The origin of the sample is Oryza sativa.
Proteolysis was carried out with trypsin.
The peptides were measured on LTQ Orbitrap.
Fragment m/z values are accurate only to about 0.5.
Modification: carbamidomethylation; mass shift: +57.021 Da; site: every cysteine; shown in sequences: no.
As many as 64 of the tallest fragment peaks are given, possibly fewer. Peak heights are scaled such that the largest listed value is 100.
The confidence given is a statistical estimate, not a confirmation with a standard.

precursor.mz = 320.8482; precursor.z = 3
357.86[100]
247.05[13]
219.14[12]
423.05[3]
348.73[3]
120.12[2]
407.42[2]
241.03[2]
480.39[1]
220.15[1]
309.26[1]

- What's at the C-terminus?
  K = lysine.

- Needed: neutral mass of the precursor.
  Subtract 1.00728 from the m/z and multiply the result by 3: 959.523 Da.

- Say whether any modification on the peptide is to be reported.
  No, there is none to report.

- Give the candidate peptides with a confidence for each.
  {"FVPHAVYK": 0.99}

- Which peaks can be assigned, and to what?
  219.14 = a2, 247.05 = b2, 348.73 = y6-H2O^2+, 357.86 = y6^2+, 407.42 = y7^2+, 480.39 = y4

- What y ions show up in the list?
  y4, y6 and y7.

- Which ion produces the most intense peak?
  The ion y6^2+ accounts for m/z 357.86: the last 6 residues (PHAVYK), charge 2+.